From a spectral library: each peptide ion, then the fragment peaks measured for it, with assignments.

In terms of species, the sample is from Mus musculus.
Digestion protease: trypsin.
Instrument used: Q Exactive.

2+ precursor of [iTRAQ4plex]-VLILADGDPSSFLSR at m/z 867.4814
110.071	2	?
112.087	1	imm R-NH3
120.081	3	imm F
126.055	1	?
136.076	2	?
145.109	18	intact tag
158.092	2	y1-NH3+
167.081	1	internal PS-H2O
175.119	11	y1+
185.092	2	internal PS
199.181	2	internal LI-CO
213.123	2	?
216.182	8	a1+
226.118	1	?
227.175	2	internal LI
235.108	1	internal SF
236.102	1	?
244.177	23	b1+
245.124	3	y2-NH3+
254.113	3	internal PSS-H2O
258.192	2	?
262.151	2	y2+
272.124	3	internal PSS
274.092	1	?
291.214	2	?
317.193	2	?
324.228	1	?
329.267	3	a2+
356.279	1	?
357.262	37	b2+
358.208	2	y3-NH3+
359.119	1	internal ADGD
373.186	1	?
375.236	2	y3+
391.197	3	?
401.182	3	?
419.192	4	internal PSSF
442.351	9	a3+
470.346	24	b3+
472.204	1	?
504.282	2	?
508.253	1	?
522.305	2	y4+
532.276	2	internal PSSFL
583.430	4	b4+
609.335	2	y5+
619.313	1	internal PSSFLS
652.307	1	?
654.468	1	b5+
733.391	1	?
763.409	3	?
769.493	1	b6+
775.411	9	y7-H2O+
776.401	8	y7-NH3+
793.420	100	y7+
891.424	1	y8-NH3+
941.543	2	b8+
965.469	11	y9+
1080.494	3	y10+
1151.532	7	y11+
1264.618	7	y12+
1377.701	3	y13+
1490.785	3	y14+
1589.857	1	?
Estimated probability: 99%

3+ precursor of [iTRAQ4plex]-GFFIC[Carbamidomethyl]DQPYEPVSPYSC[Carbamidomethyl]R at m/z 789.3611
101.071	3	imm Q
120.081	3	imm F
133.043	12	imm C(cam)
133.061	4	?
136.076	14	imm Y
145.109	7	intact tag
157.097	4	internal SP-CO
158.093	4	y1-NH3+
169.134	21	internal PV-CO
175.119	14	y1+
181.097	3	?
185.092	4	internal SP
197.129	11	internal PV
202.130	7	b1+
209.092	3	?
233.128	53	internal PY-CO
244.093	5	internal DQ
246.157	3	?
248.070	7	internal SC[Carbamidomethyl]
261.123	26	internal PY
273.119	3	?
276.065	11	internal C[Carbamidomethyl]D
284.160	9	internal PVS
291.215	6	?
293.091	5	?
293.113	7	internal YE
318.123	7	y2-NH3+
321.204	9	a2+
335.150	4	y2+
341.652	5	y5++
348.155	7	internal SPY
349.199	28	b2+
390.166	13	internal PYE
404.124	7	internal C[Carbamidomethyl]DQ
405.154	7	y3-NH3+
422.181	8	y3+
468.273	37	a3+
494.263	3	?
496.268	100	b3+
581.357	13	a4+
585.245	9	y4+
609.352	47	b4+
622.266	3	?
665.272	11	y5-NH3+
678.374	11	?
682.298	31	y5+
741.388	5	a5+
752.301	6	y6-NH3+
769.324	33	y6+
769.383	5	b5+
868.399	11	y7+
884.410	36	b6+
901.436	13	?
935.440	3	?
947.440	3	y8-H2O+
948.426	5	y8-NH3+
965.451	84	y8+
984.471	6	a7+
1012.468	26	b7+
1076.482	6	y9-H2O+
1094.493	13	y9+
1257.554	6	y10+
1303.713	4	?
1354.607	8	y11+
Estimated probability: 99%

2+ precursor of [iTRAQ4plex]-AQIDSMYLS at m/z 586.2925
102.055	1	?
104.053	9	imm M
106.050	2	y1+
110.071	2	?
119.049	2	?
120.081	3	?
136.076	100	imm Y
145.108	7	intact tag
175.119	5	?
188.151	2	a1+
201.123	8	y2-H2O+
216.145	4	b1+
219.134	14	y2+
230.199	1	?
249.159	8	internal YL-CO
258.193	3	?
273.168	3	?
277.154	2	internal YL
291.214	6	?
316.209	2	a2+
330.178	1	?
344.205	25	b2+
359.205	2	?
364.186	2	y3-H2O+
374.157	3	?
386.252	3	?
422.256	1	?
429.294	6	a3+
457.289	21	b3+
474.316	2	?
484.774	2	?
515.295	7	?
520.288	2	?
535.810	3	?
572.316	46	b4+
583.228	3	?
589.309	2	?
597.348	2	?
612.347	3	?
615.359	2	?
629.340	2	?
631.353	4	a5+
640.337	2	?
641.337	50	b5-H2O+
657.342	2	?
658.345	5	?
659.348	86	b5+
725.432	4	?
736.360	2	?
744.384	6	?
762.394	16	a6+
772.378	48	b6-H2O+
789.390	2	?
790.389	37	b6+
813.414	2	?
814.414	4	?
865.406	2	?
912.486	4	?
913.487	8	?
925.456	6	a7+
953.452	9	b7+
1025.565	2	?
1026.573	13	?
1028.507	2	?
Estimated probability: 99%

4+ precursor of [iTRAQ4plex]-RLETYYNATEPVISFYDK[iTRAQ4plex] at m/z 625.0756
102.055	7	imm E
120.081	32	imm F
136.076	24	imm Y
145.108	24	intact tag
169.134	18	internal PV-CO
175.119	7	?
197.129	10	internal PV
207.113	11	?
228.182	5	?
229.118	4	?
248.155	9	?
260.136	4	?
276.150	14	y3-H2O++
285.073	5	?
291.215	100	y1+
361.198	7	?
362.252	7	?
377.197	5	?
404.229	6	b5++
404.299	41	?
405.193	34	?
406.242	21	y2+
462.238	7	?
485.760	8	b6++
490.282	12	?
503.368	27	?
511.773	5	?
518.277	51	?
542.781	36	b7++
569.306	28	y3+
578.300	16	b8++
580.776	4	?
602.290	10	?
611.306	9	?
614.398	7	?
615.873	8	?
617.345	23	?
619.819	32	b9-H2O++
628.824	7	b9++
632.411	42	?
684.340	11	b10-H2O++
693.345	9	b10++
716.374	14	y4+
731.479	32	?
741.870	9	b11++
746.389	33	?
779.370	13	?
803.405	25	y5+
807.448	10	b5+
837.450	5	?
844.563	21	?
845.458	17	?
916.489	9	y6+
958.551	4	?
970.512	10	b6+
973.606	27	?
1021.494	4	?
1022.502	5	?
1084.556	10	b7+
1104.649	51	?
1127.598	6	a8+
1155.592	8	b8+
1238.631	5	b9-H2O+
1385.682	10	b10+
Estimated probability: 99%

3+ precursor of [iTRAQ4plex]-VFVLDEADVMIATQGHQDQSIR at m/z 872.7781
104.053	12	imm M
110.071	37	imm H
120.081	17	imm F
136.075	22	?
145.109	45	intact tag
159.092	10	?
175.119	54	y1+
178.211	9	?
183.149	10	?
187.071	8	internal AD
187.108	10	?
195.087	9	internal GH
216.182	19	a1+
219.149	12	?
226.118	8	?
229.118	10	internal LD
244.176	27	b1+
245.077	14	internal DE
258.192	9	?
271.176	9	y2-NH3+
288.203	18	y2+
291.214	26	?
298.103	9	?
329.195	10	?
375.234	16	y3+
388.267	14	?
391.245	34	b2+
404.299	9	?
414.283	15	?
431.140	22	internal DEAD
442.224	8	y7++
442.279	26	?
459.230	9	internal DVMI
462.318	15	a3+
490.314	67	b3+
503.293	49	y4+
517.293	9	?
544.219	9	?
600.362	13	?
603.400	26	b4+
613.250	11	?
618.324	26	y5+
628.358	11	?
646.336	22	?
718.427	44	b5+
742.398	19	?
743.386	20	?
746.381	20	y6+
760.412	9	?
791.405	11	?
847.466	31	b6+
883.440	20	y7+
918.504	10	b7+
940.459	36	y8+
984.471	8	?
1033.532	100	b8+
1051.493	8	y9-NH3+
1068.519	20	y9+
1132.599	22	b9+
1169.569	32	y10+
1222.593	9	y11-H2O+
1240.601	46	y11+
1353.690	18	y12+
1484.727	16	y13+
Estimated probability: 99%

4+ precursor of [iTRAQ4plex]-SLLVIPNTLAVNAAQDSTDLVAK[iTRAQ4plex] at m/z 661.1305
101.071	5	imm Q
110.071	10	?
120.081	18	?
136.076	12	?
145.109	17	intact tag
159.092	8	?
163.119	6	?
175.119	8	?
186.087	8	internal NA
200.103	5	internal AQ
201.123	8	internal DL-CO
212.103	19	internal PN
214.119	5	internal VN
216.146	6	?
229.118	5	internal DL
244.093	6	internal QD
257.124	6	internal NAA
264.182	5	?
279.138	6	?
285.156	13	internal AVN
291.215	53	y1+
292.177	22	?
295.139	21	internal PNT-H2O
307.133	8	?
313.150	20	internal PNT
345.225	11	b2+
362.252	83	y2+
363.215	19	?
406.221	71	?
430.314	9	a3+
434.288	10	?
458.310	54	b3+
461.321	42	y3+
462.283	30	?
482.800	6	?
491.806	13	?
497.270	8	internal PNTLA
503.274	14	?
529.384	6	a4+
533.320	30	?
548.295	8	?
550.347	11	?
557.378	100	b4+
560.288	5	?
562.312	11	?
572.295	65	?
574.404	19	y4+
590.306	64	?
615.334	8	?
625.348	5	?
633.345	14	?
643.332	52	?
670.462	81	b5+
689.432	13	y5+
693.364	5	?
738.426	7	?
763.389	11	?
790.479	7	y6+
851.512	6	?
877.515	9	y7+
964.595	6	b8-H2O+
982.608	5	b8+
992.538	11	y8+
1062.536	8	?
Estimated probability: 99%